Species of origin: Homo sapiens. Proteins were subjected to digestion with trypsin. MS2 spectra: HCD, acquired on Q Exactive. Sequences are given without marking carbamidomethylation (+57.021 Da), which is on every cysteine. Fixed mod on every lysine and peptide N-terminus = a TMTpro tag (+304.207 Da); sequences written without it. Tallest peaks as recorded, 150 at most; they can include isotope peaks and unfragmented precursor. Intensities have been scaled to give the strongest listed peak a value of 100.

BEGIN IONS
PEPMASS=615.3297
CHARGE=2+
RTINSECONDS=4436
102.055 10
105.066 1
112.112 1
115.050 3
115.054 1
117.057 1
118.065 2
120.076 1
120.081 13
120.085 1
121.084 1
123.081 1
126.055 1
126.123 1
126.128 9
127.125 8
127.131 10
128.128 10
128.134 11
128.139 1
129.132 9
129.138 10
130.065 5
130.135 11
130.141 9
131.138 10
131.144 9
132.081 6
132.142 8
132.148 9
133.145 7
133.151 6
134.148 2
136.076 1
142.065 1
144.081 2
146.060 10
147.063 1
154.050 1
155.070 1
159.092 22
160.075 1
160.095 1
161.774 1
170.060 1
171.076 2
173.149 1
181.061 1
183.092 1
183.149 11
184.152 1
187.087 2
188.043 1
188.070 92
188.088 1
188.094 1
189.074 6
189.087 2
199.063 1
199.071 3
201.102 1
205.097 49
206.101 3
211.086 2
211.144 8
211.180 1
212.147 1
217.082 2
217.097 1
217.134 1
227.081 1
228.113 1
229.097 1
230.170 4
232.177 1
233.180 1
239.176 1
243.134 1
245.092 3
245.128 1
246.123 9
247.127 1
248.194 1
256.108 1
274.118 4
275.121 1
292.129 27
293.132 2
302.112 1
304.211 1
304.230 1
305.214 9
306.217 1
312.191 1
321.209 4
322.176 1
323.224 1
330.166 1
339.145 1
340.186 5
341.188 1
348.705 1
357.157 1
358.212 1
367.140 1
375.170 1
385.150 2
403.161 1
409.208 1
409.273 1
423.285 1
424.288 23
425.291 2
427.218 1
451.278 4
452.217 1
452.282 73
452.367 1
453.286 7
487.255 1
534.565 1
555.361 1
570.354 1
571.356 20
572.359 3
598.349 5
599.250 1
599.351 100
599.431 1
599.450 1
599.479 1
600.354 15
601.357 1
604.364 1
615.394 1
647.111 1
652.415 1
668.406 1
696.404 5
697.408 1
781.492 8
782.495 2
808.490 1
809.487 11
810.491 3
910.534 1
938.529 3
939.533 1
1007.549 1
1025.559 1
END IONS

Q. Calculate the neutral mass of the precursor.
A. 1228.645 Da, calculated as (m/z − 1.00728) × 2.

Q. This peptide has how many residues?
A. 7 residues.

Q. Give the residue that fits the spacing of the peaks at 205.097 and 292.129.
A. Between the peaks lies a gap of 87.032, matching serine (S), for which the residue mass is 87.032.

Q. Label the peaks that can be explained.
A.
mz,ion
205.097,y1 +W
292.129,y2 +S
452.282,b1 +F
599.351,b2 +F
696.404,b3 +P
809.487,b4 +L
938.529,b5 +E
1025.559,b6 +S
187.087,y1-H2O
274.118,y2-H2O
403.161,y3-H2O
1007.549,b6-H2O
424.288,a1
571.356,a2
668.406,a3
781.492,a4
910.534,a5
183.149,internal PL-CO
189.087,internal ES-CO
199.071,internal ES-H2O
211.144,internal PL
217.082,internal ES
217.134,internal FP-CO
243.134,internal LE
245.128,internal FP
322.176,internal PLE-H2O
330.166,internal LES
340.186,internal PLE
358.212,internal FPL
427.218,internal PLES
487.255,internal FPLE
102.055,E immonium
120.081,F immonium
159.092,W immonium
305.214,cleaved tag
126.123,tag reporter
126.128,tag reporter
127.125,tag reporter
127.131,tag reporter
128.128,tag reporter
128.134,tag reporter
128.139,tag reporter
129.132,tag reporter
129.138,tag reporter
130.135,tag reporter
130.141,tag reporter
131.138,tag reporter
131.144,tag reporter
132.142,tag reporter
132.148,tag reporter
133.145,tag reporter
133.151,tag reporter
134.148,tag reporter
121.084,F immonium isotope
160.095,W immonium isotope
184.152,internal PL-CO isotope
188.088,y1-H2O isotope
206.101,y1 isotope
212.147,internal PL isotope
275.121,y2-H2O isotope
293.132,y2 isotope
306.217,cleaved tag isotope
341.188,internal PLE isotope
425.291,a1 isotope
453.286,b1 isotope
572.359,a2 isotope
697.408,b3 isotope
782.495,a4 isotope
810.491,b4 isotope
939.533,b5 isotope

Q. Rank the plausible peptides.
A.
- FFPLESW - confident

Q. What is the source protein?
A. D-dopachrome decarboxylase (DDT, P30046), residues 100 to 106.